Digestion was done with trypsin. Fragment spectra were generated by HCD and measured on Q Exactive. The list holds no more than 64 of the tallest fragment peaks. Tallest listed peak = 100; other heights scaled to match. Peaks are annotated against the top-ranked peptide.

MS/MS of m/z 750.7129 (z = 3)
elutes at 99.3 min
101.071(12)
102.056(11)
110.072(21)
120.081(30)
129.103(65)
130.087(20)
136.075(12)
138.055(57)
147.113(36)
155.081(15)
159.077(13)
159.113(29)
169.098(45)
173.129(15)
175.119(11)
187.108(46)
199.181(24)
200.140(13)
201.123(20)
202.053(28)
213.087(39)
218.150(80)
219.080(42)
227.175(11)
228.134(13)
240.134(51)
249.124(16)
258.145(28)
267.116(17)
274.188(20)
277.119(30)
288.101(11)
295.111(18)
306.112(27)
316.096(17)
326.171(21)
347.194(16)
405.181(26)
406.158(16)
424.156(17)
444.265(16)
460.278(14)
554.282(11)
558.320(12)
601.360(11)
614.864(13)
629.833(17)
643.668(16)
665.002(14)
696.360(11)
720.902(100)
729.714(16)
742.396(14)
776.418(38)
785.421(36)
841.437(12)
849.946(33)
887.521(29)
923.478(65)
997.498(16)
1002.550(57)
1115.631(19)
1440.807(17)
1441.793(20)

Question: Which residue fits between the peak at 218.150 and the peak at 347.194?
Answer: Measured gap 129.044 versus residue mass 129.043: a match to glutamate (E).

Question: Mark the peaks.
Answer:
y1: 147.113
y2: 218.150
y3: 347.194
y4: 460.278
y8: 887.521
y8^2+: 444.265
y9: 1002.550
y10: 1115.631
y10^2+: 558.320
y11^2+: 614.864
y13: 1440.807
y13^2+: 720.902
y14^2+: 785.421
y15^2+: 849.946
y16^2+: 923.478
y17^3+: 665.002
b2: 187.108
b3: 258.145
b4: 405.181
y1-H2O: 129.103
y1-NH3: 130.087
y2-H2O: 200.140
y2-NH3: 201.123
y14-H2O^2+: 776.418
y15-NH3^2+: 841.437
b2-H2O: 169.098
b3-H2O: 240.134
a2: 159.113
int SA: 159.077
int LI-CO: 199.181
int PD: 213.087
int AM[+15.9949]: 219.080
int LI: 227.175
int FE-CO: 249.124
int M[+15.9949]F-CO: 267.116
int FE: 277.119
int SAM[+15.9949]-H2O: 288.101
int M[+15.9949]F: 295.111
int SAM[+15.9949]: 306.112
int PDL: 326.171
int FEE: 406.158
int M[+15.9949]FE: 424.156
int PDLID: 554.282
immonium E: 102.056
immonium F: 120.081

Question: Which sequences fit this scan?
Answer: VSAM[+15.9949]FEEPDLIDGEKLLEAK, probability 99%